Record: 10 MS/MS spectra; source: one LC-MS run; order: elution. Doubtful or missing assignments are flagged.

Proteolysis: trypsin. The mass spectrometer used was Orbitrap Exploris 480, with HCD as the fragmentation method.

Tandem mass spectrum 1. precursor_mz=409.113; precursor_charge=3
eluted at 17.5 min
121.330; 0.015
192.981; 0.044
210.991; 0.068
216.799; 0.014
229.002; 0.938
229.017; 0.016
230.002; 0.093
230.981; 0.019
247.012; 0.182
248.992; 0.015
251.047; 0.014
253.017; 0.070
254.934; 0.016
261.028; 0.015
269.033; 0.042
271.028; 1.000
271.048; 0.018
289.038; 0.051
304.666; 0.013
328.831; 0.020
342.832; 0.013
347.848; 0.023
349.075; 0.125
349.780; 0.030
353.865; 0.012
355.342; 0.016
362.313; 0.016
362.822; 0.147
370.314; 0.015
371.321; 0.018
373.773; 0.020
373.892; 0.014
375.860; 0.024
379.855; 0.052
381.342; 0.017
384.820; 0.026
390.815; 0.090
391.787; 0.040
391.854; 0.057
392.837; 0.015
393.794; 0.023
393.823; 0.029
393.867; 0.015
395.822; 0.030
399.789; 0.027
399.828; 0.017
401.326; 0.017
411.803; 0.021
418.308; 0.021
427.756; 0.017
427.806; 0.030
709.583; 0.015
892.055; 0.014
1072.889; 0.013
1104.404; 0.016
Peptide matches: unassigned

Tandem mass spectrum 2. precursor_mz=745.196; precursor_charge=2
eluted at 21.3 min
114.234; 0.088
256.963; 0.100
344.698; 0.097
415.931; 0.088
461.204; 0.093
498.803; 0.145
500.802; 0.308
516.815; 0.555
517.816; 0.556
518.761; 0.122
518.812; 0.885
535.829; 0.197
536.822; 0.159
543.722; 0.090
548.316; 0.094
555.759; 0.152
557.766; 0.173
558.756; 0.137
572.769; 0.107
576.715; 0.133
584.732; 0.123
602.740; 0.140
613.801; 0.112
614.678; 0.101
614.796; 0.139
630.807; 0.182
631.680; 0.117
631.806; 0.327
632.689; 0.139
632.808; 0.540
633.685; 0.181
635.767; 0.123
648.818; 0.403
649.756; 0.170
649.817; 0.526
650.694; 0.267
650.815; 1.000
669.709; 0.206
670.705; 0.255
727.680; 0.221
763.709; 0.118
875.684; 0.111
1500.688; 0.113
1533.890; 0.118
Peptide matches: no confident match

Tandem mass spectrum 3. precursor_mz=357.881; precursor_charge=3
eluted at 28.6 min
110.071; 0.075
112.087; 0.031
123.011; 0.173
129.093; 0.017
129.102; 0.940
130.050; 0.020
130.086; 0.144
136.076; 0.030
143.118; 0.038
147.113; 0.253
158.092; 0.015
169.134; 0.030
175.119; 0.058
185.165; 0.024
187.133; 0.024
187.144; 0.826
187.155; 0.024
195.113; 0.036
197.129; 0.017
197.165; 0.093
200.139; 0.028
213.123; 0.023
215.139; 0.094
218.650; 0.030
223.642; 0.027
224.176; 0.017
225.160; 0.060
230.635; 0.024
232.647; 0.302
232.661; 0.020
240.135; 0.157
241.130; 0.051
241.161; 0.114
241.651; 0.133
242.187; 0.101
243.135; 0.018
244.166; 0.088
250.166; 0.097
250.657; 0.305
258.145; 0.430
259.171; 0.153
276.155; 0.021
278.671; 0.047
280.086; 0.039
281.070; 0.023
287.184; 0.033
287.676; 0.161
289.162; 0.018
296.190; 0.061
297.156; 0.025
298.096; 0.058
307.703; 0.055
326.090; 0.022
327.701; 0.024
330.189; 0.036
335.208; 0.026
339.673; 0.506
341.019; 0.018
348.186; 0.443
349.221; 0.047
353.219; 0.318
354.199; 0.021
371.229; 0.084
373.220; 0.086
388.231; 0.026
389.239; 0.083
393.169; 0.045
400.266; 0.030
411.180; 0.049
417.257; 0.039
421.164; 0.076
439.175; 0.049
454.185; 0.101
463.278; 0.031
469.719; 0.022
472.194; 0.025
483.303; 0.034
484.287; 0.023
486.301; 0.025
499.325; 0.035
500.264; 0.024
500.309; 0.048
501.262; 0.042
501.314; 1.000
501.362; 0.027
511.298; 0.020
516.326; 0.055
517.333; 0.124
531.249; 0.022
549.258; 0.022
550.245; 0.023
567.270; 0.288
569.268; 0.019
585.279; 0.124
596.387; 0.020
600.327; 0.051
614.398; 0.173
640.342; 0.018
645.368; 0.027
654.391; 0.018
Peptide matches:
1. KANIEVNRK | 40%
2. another sequence or form | 60%
Assigned peaks: y1-H2O = 129.102, y1 = 147.113, y1-NH3 = 130.086, y4 = 516.326, y3 = 417.257, immonium R-NH3 = 112.087, b2 = 200.139, y5 = 645.368, b3-NH3 = 297.156

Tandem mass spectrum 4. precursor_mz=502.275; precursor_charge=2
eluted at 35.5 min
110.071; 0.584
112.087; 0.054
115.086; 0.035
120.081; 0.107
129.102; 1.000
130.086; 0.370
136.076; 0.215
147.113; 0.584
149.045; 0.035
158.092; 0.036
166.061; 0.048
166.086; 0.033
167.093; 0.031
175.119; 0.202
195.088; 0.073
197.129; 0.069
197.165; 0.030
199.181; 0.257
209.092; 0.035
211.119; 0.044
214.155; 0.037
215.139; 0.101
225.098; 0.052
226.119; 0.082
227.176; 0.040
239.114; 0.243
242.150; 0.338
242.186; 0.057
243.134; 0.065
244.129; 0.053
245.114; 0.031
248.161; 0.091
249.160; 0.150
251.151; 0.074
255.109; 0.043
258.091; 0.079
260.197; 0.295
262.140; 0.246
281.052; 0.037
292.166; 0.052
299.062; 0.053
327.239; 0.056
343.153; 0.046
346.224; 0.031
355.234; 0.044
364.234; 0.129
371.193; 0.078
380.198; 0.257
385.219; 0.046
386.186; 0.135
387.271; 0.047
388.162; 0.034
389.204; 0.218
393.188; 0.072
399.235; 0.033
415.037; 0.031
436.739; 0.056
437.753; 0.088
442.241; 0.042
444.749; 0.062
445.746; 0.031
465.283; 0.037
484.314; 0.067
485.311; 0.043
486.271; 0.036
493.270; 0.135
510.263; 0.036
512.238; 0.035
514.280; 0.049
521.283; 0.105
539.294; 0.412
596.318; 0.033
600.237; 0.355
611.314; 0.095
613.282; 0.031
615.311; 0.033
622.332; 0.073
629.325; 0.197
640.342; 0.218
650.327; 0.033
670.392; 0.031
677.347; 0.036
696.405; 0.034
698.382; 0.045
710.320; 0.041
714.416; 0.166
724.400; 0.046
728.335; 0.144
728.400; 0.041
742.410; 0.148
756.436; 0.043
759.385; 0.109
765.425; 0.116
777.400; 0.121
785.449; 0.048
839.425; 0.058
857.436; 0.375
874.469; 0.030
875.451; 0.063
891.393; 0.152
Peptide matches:
1. EIRETIDK | 85%
2. another sequence or form | 15%
Assigned peaks: y1-H2O = 129.102, y1 = 147.113, b7 = 857.436, y1-NH3 = 130.086, y2 = 262.140, b5 = 629.325, a6 = 714.416, b6 = 742.410, p-H2O^2 = 493.270, a2 = 215.139, b5-H2O = 611.314, y7^2 = 437.753, b2 = 243.134, b7-H2O = 839.425, immonium R-NH3 = 112.087, y2-H2O = 244.129, b6-H2O = 724.400, b4-H2O = 510.263, b3 = 399.235, y2-NH3 = 245.114

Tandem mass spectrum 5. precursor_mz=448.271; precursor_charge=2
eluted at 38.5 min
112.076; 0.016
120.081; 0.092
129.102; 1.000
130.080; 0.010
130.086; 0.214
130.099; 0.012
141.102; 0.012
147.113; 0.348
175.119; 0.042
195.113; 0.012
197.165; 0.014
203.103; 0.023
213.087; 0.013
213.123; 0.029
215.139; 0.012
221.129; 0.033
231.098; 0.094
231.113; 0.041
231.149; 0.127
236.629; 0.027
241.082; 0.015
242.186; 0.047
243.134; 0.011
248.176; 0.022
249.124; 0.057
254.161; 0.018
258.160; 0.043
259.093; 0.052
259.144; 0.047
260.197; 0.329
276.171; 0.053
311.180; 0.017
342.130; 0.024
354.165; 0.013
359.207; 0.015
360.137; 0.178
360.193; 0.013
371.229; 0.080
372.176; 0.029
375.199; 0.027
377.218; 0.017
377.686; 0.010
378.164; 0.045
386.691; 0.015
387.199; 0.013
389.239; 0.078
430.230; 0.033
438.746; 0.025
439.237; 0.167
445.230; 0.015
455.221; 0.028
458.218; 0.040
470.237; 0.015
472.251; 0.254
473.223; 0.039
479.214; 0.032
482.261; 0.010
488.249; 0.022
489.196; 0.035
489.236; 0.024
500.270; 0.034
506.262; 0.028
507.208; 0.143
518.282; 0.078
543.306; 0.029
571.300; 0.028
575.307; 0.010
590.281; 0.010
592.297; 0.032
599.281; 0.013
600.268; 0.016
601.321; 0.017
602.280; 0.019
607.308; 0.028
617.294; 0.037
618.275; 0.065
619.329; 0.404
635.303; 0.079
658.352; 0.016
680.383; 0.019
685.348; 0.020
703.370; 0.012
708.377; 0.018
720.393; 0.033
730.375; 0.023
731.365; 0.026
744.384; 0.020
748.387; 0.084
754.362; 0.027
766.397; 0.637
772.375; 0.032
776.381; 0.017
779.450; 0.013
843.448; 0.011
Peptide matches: no reliable match
Seems to contain ions of: KFTEELK (2+), giving y1 = 147.113, y2 = 260.197, b2 = 276.171, b3 = 377.218, y3 = 389.239, b4 = 506.262, y4 = 518.282, y5 = 619.329, b5 = 635.303, b6 = 748.387, y6 = 766.397

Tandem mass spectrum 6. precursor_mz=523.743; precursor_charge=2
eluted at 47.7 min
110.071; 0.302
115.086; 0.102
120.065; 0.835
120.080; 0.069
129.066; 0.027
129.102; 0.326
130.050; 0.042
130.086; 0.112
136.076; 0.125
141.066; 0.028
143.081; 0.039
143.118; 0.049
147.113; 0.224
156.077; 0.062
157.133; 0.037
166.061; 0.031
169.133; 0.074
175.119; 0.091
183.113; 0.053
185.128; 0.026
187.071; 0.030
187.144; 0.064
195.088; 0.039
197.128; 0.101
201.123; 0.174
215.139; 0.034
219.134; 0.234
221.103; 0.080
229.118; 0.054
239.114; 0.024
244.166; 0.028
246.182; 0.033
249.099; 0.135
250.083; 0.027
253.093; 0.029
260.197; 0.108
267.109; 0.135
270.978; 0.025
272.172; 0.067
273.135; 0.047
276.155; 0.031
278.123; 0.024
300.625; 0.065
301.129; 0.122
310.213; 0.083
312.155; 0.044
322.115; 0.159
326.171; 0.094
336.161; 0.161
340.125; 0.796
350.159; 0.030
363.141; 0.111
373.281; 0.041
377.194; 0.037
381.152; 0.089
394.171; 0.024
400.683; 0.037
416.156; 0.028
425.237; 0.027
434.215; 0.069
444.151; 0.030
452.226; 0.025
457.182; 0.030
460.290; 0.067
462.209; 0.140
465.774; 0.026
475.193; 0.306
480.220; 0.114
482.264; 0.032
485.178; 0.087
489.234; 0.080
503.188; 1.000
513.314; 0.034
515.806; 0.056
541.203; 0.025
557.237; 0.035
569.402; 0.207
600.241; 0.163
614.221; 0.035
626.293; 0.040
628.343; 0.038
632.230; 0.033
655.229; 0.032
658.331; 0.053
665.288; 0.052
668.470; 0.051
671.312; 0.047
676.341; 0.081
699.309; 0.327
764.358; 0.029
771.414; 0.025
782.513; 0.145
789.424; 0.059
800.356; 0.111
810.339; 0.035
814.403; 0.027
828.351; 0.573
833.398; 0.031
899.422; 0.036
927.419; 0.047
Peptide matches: none found

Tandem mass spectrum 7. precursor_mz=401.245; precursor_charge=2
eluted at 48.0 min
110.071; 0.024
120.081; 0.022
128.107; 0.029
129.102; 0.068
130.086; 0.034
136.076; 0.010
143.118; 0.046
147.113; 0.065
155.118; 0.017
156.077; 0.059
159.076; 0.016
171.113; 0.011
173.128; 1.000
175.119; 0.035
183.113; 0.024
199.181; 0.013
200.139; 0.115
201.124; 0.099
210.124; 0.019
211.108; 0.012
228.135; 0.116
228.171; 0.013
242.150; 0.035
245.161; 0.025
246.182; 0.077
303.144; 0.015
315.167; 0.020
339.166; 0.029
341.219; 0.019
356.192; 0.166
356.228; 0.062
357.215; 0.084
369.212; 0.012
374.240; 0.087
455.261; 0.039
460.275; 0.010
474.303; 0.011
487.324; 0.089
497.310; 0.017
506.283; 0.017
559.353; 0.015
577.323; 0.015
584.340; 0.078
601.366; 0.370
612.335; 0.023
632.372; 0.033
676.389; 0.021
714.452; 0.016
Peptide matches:
1. SLNIQVK | 98%
Assigned peaks: a2 = 173.128, y5 = 601.366, internal NIQ = 356.192, internal LN = 228.135, internal LN-CO = 200.139, b2 = 201.124, y4 = 487.324, y3 = 374.240, y3-NH3 = 357.215, y5-NH3 = 584.340, y2 = 246.182, y1-H2O = 129.102, y1 = 147.113, y3-H2O = 356.228, internal NIQV = 455.261, internal IQ = 242.150, y1-NH3 = 130.086, b2-H2O = 183.113, b3 = 315.167, internal LNI = 341.219, y6 = 714.452, y2-H2O = 228.171

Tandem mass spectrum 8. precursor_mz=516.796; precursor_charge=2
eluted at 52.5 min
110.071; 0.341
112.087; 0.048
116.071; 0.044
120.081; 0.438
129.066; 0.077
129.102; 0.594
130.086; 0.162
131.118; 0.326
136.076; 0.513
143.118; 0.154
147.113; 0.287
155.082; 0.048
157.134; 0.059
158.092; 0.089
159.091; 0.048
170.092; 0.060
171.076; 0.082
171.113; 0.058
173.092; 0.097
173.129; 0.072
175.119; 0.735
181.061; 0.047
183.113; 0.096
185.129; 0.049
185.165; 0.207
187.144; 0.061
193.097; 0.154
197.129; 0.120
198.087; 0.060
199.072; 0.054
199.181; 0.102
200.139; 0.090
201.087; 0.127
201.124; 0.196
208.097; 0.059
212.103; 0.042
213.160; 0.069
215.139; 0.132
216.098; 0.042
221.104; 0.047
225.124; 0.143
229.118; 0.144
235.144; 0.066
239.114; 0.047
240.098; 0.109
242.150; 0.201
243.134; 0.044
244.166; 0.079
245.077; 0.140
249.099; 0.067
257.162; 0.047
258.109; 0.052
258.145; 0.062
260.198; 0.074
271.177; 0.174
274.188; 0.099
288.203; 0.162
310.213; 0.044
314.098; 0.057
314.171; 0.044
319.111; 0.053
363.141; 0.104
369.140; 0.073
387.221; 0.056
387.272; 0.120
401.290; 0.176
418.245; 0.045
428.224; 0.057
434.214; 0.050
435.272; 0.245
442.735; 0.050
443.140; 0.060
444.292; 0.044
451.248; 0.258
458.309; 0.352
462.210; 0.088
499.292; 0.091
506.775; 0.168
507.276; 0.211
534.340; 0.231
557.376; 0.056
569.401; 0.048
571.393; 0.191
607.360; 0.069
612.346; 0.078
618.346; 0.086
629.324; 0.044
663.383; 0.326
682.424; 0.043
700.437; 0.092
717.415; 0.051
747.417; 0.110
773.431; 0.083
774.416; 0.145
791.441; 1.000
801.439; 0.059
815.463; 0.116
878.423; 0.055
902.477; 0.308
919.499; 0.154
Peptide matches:
1. IQQEVFIR | 99%
Assigned peaks: y6 = 791.441, y1 = 175.119, immonium F = 120.081, y5 = 663.383, y7-NH3 = 902.477, y7-H2O^2 = 451.248, y3 = 435.272, y4 = 534.340, b2 = 242.150, y2-NH3 = 271.177, y2 = 288.203, y7 = 919.499, y6-NH3 = 774.416, b2-NH3 = 225.124, y1-NH3 = 158.092, y6-H2O = 773.431, y6-H2O^2 = 387.221, immonium R-NH3 = 112.087, y3-NH3 = 418.245

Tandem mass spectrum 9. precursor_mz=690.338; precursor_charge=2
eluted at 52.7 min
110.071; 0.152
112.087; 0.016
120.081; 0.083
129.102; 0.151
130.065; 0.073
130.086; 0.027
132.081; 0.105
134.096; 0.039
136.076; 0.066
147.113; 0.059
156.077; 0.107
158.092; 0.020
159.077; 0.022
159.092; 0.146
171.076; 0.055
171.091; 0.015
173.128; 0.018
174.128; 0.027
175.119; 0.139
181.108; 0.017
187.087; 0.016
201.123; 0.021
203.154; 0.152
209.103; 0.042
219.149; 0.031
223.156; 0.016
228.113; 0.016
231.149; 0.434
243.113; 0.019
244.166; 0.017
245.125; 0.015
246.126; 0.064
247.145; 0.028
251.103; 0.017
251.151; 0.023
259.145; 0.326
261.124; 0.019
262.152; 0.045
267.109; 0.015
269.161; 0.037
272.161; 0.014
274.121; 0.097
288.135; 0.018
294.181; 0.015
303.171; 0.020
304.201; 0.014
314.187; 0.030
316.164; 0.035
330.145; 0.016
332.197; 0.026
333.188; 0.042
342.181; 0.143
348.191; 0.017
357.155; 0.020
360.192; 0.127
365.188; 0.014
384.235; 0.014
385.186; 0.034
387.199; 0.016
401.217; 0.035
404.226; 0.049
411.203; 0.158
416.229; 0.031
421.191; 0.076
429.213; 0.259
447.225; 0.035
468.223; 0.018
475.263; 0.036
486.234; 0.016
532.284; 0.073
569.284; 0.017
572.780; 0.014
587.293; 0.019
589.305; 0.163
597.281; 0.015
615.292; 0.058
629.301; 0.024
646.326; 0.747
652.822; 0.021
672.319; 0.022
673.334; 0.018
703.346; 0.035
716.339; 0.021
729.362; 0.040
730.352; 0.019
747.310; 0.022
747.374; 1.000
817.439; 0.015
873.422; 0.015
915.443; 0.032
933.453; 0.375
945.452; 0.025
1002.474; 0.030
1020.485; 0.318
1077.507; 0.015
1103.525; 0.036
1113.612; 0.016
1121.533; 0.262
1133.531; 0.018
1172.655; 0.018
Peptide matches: unknown

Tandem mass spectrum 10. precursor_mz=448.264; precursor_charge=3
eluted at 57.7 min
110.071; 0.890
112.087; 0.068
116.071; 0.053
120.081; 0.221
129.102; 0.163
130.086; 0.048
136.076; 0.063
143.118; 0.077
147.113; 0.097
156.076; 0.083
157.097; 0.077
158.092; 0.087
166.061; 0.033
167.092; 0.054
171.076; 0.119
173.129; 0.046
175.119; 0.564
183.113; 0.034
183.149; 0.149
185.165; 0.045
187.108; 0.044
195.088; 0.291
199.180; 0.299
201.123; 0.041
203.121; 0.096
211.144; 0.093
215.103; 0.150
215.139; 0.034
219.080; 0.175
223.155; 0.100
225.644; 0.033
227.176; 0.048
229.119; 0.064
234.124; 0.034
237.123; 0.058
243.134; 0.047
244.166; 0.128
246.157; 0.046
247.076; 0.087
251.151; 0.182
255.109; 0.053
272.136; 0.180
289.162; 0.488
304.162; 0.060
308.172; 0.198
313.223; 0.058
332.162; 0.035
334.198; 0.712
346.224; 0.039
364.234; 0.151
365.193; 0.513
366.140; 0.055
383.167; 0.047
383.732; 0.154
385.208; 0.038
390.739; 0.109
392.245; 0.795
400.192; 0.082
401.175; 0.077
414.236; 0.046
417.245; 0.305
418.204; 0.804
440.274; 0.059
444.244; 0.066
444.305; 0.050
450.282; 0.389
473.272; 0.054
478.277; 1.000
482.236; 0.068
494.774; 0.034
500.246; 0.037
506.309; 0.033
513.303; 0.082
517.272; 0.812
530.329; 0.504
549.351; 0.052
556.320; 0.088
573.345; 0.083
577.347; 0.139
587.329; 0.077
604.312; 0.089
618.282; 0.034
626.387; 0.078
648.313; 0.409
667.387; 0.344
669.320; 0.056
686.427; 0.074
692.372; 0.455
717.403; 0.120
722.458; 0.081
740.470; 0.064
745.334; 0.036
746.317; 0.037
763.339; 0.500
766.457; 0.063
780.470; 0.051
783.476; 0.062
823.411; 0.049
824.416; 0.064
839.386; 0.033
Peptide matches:
1. KGDIVLIMTGAPK | 65%
2. another sequence or form | 35%
Assigned peaks: y1-H2O = 129.102, y2 = 244.166, y7 = 717.403, y1 = 147.113, y6 = 604.312, b5 = 513.303, b6 = 626.387, y5 = 473.272, y1-NH3 = 130.086, b4 = 414.236
Probable second peptide in the scan: HGIGIVDMVENR (3+), giving y1 = 175.119, b2 = 195.088, y2 = 289.162, b3 = 308.172, b4 = 365.193, y3 = 418.204, b5 = 478.277, y4 = 517.272, b6 = 577.347, y5 = 648.313, b7 = 692.372, y6 = 763.339, b8 = 823.411